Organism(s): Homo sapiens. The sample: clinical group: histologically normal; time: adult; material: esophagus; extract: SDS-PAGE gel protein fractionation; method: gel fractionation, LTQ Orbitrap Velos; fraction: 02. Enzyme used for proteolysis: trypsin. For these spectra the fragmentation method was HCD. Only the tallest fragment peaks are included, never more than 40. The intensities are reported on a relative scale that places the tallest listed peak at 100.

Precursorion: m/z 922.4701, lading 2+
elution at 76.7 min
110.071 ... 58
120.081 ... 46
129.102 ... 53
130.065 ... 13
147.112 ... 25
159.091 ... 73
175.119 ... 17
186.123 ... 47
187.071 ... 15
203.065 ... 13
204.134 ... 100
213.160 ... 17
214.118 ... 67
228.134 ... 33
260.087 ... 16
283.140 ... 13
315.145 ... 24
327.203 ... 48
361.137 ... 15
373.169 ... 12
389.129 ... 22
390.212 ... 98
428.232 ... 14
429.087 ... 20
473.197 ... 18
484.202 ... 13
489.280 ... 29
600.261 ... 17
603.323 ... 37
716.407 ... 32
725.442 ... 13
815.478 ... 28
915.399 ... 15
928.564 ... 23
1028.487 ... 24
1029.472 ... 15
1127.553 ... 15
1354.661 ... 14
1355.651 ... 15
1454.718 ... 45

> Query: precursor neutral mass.
First m/z − 1.00728, then × 2: 1842.926 Da.

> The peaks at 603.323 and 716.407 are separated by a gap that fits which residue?
Between the peaks lies a gap of 113.084, matching leucine or isoleucine (L/I), for which the residue mass is 113.084.

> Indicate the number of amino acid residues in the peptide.
16 residues.

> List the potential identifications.
(+43.01)-GLSDGEWQLVLNVWGK, probability 99%

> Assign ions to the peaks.
204.134: y2
390.212: y3
159.091: immonium W
214.118: b2
129.102: y1-H2O
327.203: internal VLN
186.123: a2
1454.718: b13
603.323: y5
228.134: internal LN
716.407: y6
489.280: y4
815.478: y7
147.112: y1
315.145: internal WQ
928.564: y8
389.129: internal SDGE
473.197: b5
213.160: internal LV
260.087: internal SDG
1355.651: b12
187.071: internal GE
283.140: b3-H2O
203.065: internal SD
373.169: internal LSDG

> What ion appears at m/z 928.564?
The m/z 928.564 peak is y8, meaning the last 8 residues (LVLNVWGK), charge 1+.

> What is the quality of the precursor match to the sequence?
The m/z calculates to 922.4705, so the error is -0.4 ppm.

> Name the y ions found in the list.
y1, y2, y3, y4, y5, y6, y7 and y8.

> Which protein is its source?
Myoglobin (MB, P02144), residues 2 to 17.